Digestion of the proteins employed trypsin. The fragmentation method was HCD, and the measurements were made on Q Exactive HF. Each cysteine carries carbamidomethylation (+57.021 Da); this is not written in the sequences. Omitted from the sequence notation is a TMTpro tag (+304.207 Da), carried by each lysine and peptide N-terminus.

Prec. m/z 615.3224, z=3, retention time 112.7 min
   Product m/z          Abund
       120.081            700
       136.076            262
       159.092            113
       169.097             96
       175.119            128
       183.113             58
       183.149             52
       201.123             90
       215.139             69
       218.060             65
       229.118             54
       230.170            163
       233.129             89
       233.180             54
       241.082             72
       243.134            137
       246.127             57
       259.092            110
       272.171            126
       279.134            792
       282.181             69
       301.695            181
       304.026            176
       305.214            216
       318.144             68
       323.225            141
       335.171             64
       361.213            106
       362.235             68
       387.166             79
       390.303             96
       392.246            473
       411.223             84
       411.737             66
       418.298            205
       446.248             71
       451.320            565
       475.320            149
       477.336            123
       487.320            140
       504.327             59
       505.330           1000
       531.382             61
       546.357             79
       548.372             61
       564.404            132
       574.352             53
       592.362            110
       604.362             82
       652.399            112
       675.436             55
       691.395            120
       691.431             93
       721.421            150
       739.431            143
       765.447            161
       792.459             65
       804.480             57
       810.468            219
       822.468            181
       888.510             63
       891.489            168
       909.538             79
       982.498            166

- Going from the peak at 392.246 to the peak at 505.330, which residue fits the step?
  The step is 113.084; leucine or isoleucine (L/I) has residue mass 113.084 and matches it.

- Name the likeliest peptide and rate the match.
  1. SIPYGCLEEVIPY, 0.99

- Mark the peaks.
    136.076 immonium Y
  279.134 y2
  305.214 intact tag
  318.144 PYG internal
  392.246 b1
  477.336 a2
  487.320 b2-H2O
  505.330 b2
  765.447 b4
  822.468 b5
  982.498 b6

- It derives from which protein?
  Hydroxyproline dehydrogenase (Prodh2, Q2V057), residues 409 to 421.